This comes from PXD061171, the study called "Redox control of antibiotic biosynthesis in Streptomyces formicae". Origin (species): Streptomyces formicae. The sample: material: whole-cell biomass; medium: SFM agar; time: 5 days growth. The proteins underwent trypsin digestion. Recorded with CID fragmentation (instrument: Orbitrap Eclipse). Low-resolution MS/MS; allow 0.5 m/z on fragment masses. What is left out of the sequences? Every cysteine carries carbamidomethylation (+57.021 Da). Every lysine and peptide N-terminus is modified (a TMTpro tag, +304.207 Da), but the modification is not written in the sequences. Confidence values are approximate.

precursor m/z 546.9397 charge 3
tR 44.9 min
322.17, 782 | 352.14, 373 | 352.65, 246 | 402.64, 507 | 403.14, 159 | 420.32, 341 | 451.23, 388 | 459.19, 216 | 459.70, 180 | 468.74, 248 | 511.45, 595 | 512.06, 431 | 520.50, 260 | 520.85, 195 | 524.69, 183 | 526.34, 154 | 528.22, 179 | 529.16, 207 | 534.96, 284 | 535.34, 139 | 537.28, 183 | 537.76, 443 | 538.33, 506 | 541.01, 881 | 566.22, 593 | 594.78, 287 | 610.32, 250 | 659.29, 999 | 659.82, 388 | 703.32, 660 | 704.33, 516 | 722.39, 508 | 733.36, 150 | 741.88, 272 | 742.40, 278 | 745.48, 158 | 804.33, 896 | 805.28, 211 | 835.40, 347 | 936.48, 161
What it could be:
  N[Deamidated]GSGTITHDEFR, 0.99
Mods: deamidation on N1
Molecular formula: C63[13C]7H108N18[15N]2O25
Calculated mass: 1637.7970 Da
Intensity explained: 65%
Cleavages seen: 8 of 11
Neutral mass: 1637.797 Da
Residues whose order the peaks leave open: G2-S3, G4-T5, F11-R12
Matched peaks: 322.17: y2, 352.14: y5 2+, 402.64: y6 2+, 420.32: b1, 451.23: y3, 459.19: y7 2+ or b2-H2O, 468.74: b7 2+, 537.76: b8 2+, 538.33: y9 2+, 541.01: prec-H2O 3+, 566.22: y4, 594.78: b9 2+, 610.32: y11 2+, 659.29: b10 2+, 703.32: y5, 722.39: b5, 804.33: y6, 805.28: y6 isotope, 835.40: b6, 936.48: b7